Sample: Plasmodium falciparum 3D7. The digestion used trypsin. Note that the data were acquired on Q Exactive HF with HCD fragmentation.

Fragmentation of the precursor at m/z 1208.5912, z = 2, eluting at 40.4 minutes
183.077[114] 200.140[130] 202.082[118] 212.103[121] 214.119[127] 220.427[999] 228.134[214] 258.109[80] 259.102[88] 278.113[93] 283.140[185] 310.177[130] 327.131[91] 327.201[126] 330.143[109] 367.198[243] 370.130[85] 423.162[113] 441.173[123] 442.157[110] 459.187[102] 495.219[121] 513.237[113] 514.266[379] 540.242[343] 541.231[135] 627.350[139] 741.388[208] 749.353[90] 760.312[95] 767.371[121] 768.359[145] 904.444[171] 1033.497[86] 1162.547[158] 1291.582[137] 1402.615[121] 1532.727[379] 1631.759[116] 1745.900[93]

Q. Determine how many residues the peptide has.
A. A total of 21 residues.

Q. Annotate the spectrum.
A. y2 +YK at 310.177, y3 +G at 367.198, y4 +F at 514.266, y5 +I at 627.350, y6 +N at 741.388, y8 +EY at 1033.497, y9 +E at 1162.547, y10 +E at 1291.582, y12 +LQ at 1532.727, b3 +EAG at 258.109, b5 +SN at 459.187, y11-NH3 at 1402.615, b2-H2O at 183.077, b4-H2O at 327.131, b5-H2O at 441.173, b5-NH3 at 442.157, b6-H2O at 540.242, b6-NH3 at 541.231, b8-H2O at 767.371, b8-NH3 at 768.359, internal-NL-CO at 200.140, internal-SN at 202.082, internal-NV at 214.119, internal-NL at 228.134, internal-GSN at 259.102, internal-YN at 278.113, internal-VNL at 327.201, internal-AGSN at 330.143

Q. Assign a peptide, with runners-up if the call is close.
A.
1. EAGSNVNLVLQEEEYNIFGYK | 99%

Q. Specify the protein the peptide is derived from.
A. Parasite-infected erythrocyte surface protein (PF3D7_0103900, Q8I2A1), residues 172 to 192.

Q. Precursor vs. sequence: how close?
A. We calculate m/z 1208.5870, so the error is +3.5 ppm.